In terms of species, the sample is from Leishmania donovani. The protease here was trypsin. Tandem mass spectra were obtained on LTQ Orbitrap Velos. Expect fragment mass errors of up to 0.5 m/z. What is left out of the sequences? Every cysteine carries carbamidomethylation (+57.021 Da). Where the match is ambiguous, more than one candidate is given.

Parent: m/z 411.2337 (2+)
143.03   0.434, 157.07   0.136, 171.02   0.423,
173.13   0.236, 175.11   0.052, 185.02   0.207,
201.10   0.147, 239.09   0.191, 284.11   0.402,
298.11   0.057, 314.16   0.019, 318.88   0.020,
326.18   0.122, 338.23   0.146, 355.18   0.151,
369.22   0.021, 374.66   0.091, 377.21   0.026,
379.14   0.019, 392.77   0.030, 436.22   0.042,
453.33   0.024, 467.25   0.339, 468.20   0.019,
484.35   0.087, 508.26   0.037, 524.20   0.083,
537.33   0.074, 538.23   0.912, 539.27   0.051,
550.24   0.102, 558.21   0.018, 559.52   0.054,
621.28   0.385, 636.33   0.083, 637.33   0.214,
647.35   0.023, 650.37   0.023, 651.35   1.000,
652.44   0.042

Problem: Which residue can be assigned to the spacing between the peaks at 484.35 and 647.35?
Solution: Spacing 163.00 -> tyrosine (Y), residue mass 163.06.

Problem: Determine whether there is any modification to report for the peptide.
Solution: The answer is no.

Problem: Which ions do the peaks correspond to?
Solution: 143.03 = a2; 157.07 = y1-H2O; 171.02 = b2; 175.11 = y1; 284.11 = b3; 326.18 = y5++; 338.23 = y2; 355.18 = b4; 467.25 = y3; 468.20 = y3 M+1; 484.35 = b5; 538.23 = y4; 539.27 = y4 M+1; 647.35 = b6; 651.35 = y5; 652.44 = y5 M+1

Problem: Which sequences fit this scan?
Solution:
#1 GILAEYR | very high